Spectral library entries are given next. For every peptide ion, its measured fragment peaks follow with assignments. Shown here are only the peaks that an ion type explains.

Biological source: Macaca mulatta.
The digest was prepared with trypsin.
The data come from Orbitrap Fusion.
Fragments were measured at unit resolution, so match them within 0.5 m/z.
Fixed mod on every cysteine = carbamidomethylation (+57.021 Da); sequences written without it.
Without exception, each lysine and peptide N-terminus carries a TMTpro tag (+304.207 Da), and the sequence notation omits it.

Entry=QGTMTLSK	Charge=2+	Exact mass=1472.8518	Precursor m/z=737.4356
Ion m/z,Intensity,label
405.31,10,a1
433.28,50,b1
434.23,5,b1 13C
451.38,39,y1
490.37,14,b2
538.40,76,y2
539.28,11,y2 13C
563.39,7,a3
591.33,33,b3
592.42,5,b3 13C
651.47,42,y3
652.35,4,y3 13C
704.36,6,b4-H2O
705.37,7,b4-NH3
722.41,36,b4
728.45,71,p-H2O^2+
752.53,47,y4
753.51,7,y4 13C
823.49,41,b5
824.51,6,b5 13C
883.58,26,y5
908.53,5,a6
918.55,27,b6-H2O
936.53,54,b6
937.54,12,b6 13C
984.66,14,y6
995.58,5,a7
1023.63,45,b7
1041.67,100,y7
1042.59,20,y7 13C
//
Chance of being right: 99%

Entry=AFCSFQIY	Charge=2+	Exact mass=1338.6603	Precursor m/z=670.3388
Ion m/z,Intensity,label
295.20,11,y2
423.24,7,y3
523.25,100,b2
661.35,13,p-H2O^2+
770.41,9,b4
917.47,16,b5
1045.60,74,b6
1046.67,23,b6 13C
//
Chance of being right: 99%